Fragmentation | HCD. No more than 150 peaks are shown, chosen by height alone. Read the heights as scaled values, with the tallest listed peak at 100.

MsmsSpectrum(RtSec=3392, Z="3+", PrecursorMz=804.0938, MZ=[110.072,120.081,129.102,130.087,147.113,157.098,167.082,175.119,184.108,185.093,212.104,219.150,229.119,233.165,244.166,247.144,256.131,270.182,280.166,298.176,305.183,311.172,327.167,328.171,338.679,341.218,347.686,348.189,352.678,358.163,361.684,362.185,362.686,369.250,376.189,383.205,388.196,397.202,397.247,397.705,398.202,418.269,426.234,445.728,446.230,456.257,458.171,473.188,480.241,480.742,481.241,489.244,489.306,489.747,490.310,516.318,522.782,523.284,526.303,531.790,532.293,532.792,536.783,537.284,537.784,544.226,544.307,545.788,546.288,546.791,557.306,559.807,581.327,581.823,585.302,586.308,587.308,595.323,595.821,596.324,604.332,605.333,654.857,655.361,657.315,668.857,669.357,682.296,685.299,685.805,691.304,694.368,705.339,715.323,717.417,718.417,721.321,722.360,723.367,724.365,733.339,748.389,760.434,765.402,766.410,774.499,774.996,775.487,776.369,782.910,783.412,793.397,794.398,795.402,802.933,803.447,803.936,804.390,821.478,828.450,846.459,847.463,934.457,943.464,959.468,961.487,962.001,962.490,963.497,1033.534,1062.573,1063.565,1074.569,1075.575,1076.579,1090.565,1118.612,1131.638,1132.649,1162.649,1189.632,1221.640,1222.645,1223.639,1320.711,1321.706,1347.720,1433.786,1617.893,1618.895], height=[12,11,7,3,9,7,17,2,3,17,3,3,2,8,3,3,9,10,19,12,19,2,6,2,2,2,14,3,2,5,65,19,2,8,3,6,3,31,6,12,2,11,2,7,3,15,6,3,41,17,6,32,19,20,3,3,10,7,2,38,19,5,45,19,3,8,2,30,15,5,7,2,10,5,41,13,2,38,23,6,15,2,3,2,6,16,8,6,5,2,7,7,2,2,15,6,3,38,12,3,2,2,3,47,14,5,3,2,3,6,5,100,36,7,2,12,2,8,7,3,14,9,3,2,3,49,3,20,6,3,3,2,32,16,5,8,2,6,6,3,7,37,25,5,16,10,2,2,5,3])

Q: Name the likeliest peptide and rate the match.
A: RVAEEHAPSIVFIDEIDAIGTK, 99%

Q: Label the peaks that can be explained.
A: 110.072 imm. H, 120.081 imm. F, 129.102 y1-H2O, 130.087 y1-NH3, 147.113 y1, 157.098 int. PS-CO, 167.082 int. PS-H2O, 185.093 int. PS, 219.150 int. VF-CO, 229.119 int. ID, 247.144 int. VF, 256.131 int. APS, 280.166 int. PSI-H2O, 298.176 int. PSI, 305.183 y3, 352.678 b6-H2O++, 358.163 int. IDE, 361.684 b6++, 362.185 b6++ isotope, 362.686 b6++ 2nd isotope, 376.189 int. FID, 388.196 b7-H2O++, 397.202 b7++, 397.247 int. PSIV, 397.705 b7++ isotope, 418.269 y4, 445.728 b8++, 446.230 b8++ isotope, 456.257 b4, 473.188 int. DEID, 480.241 b9-H2O++, 480.742 b9-H2O++ isotope, 481.241 b9-H2O++ 2nd isotope, 489.244 b9++, 489.306 y5, 489.747 b9++ isotope, 490.310 y5 isotope, 536.783 b10-H2O++, 537.284 b10-H2O++ isotope, 537.784 b10-H2O++ 2nd isotope, 545.788 b10++, 546.288 b10++ isotope, 546.791 b10++ 2nd isotope, 557.306 a5, 585.302 b5, 586.308 b5 isotope, 587.308 b5 2nd isotope, 595.323 b11++, 595.821 b11++ isotope, 596.324 b11++ 2nd isotope, 604.332 y6, 605.333 y6 isotope, 668.857 b12++, 669.357 b12++ isotope, 694.368 a6, 705.339 b6-NH3, 717.417 y7, 718.417 y7 isotope, 722.360 b6, 723.367 b6 isotope, 724.365 b6 2nd isotope, 765.402 a7, 766.410 a7 isotope, 776.369 b7-NH3, 782.910 b14++, 783.412 b14++ isotope, 793.397 b7, 794.398 b7 isotope, 795.402 b7 2nd isotope, 828.450 y8-H2O, 846.459 y8, 847.463 y8 isotope, 959.468 b9-H2O, 961.487 y9, 962.490 y9 isotope, 963.497 y9 2nd isotope, 1033.534 y19-H2O++, 1062.573 a10, 1074.569 y10, 1075.575 y10 isotope, 1076.579 y10 2nd isotope, 1090.565 b10, 1189.632 b11, 1221.640 y11, 1222.645 y11 isotope, 1223.639 y11 2nd isotope, 1320.711 y12, 1321.706 y12 isotope, 1433.786 y13, 1617.893 y15, 1618.895 y15 isotope

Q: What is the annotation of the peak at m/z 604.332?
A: m/z 604.332: y6, the last 6 residues (DAIGTK), charge 1+.